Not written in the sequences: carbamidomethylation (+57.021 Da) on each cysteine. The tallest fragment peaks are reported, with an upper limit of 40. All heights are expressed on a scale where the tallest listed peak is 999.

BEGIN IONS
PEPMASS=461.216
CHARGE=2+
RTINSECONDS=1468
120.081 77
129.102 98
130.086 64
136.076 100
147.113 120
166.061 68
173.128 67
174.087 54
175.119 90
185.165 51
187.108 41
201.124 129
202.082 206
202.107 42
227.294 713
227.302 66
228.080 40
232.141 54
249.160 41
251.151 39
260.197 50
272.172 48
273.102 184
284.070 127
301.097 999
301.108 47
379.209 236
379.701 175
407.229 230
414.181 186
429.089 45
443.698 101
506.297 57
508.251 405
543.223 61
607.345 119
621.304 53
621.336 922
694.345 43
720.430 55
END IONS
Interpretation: LHM[Dioxidation]EGFR
Est. probability: 0.90
Chemical formula: C39H60N12O12S | Protein: Protein lin-28 homolog A (LIN28A, Q9H9Z2)
Fragment annotation: {"imm. F": 120.081, "y1": 175.119, "b2": 251.151, "y3": 379.209, "b3": 414.181, "y4": 508.251, "b4": 543.223}

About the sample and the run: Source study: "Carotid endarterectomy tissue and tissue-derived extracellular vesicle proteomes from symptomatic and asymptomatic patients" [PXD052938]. The origin of the sample is Homo sapiens. The enzyme used for digestion was trypsin. Setup: Orbitrap Exploris 480, HCD.